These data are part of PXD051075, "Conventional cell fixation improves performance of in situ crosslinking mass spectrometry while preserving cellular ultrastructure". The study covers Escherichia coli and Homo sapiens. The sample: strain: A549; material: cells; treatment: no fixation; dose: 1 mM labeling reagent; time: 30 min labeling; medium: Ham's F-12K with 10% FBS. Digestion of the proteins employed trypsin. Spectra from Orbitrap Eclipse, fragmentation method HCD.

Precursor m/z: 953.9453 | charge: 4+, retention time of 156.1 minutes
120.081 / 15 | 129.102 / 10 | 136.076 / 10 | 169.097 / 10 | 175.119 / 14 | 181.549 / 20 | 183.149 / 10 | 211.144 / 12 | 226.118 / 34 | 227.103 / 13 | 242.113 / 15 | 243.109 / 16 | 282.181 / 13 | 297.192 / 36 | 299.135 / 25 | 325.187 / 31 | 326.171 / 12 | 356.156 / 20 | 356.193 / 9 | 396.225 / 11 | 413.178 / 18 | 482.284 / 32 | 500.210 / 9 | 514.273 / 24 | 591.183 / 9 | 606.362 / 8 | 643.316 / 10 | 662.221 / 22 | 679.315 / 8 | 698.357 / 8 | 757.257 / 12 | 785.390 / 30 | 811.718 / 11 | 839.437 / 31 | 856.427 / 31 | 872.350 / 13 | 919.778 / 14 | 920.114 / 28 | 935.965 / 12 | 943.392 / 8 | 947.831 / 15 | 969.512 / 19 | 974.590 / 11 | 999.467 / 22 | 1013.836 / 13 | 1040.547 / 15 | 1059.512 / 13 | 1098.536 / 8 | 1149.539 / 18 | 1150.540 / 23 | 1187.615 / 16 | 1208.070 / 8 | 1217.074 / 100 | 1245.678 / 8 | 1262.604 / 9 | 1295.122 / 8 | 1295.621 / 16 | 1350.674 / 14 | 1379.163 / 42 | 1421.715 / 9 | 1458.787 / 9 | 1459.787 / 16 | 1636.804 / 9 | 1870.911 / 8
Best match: [Acetyl]-AAGGGGSC[Carbamidomethyl]DPLAPAGVPC[Carbamidomethyl]AFSPHSQAYFALASTDGHLR - 99%
Modified residues: acetylation on the N-terminus, carbamidomethylation on C8 and carbamidomethylation on C18; Elemental formula: C165H246N48O53S2; Precursor mass error: +1.3 ppm; Share of listed intensity explained: 64%; Species: Homo sapiens; Neutral mass: 3811.752 Da
Fragment ions:
  175.119 y1
  482.284 y4
  698.357 y6
  785.390 y7
  856.427 y8
  969.512 y9
  1040.547 y10
  1187.615 y11
  1350.674 y12
  1421.715 y13
  1636.804 y15
  1870.911 y17
  935.965 y17²⁺
  1217.074 y22²⁺
  811.718 y22³⁺
  1295.122 y24²⁺
  1379.163 y26²⁺
  919.778 y26³⁺
  242.113 b3
  299.135 b4
  356.156 b5
  413.178 b6
  500.210 b7
  1208.070 y22-H2O²⁺
  757.257 b9-H2O
  169.097 internal AP
  183.149 internal PL-CO
  211.144 internal PL
  226.118 internal PAG
  243.109 internal AGGG
  282.181 internal PLA
  325.187 internal PAGV
  326.171 internal DPL
  120.081 imm F
  136.076 imm Y
  920.114 y26³⁺+i
  1295.621 y24²⁺+i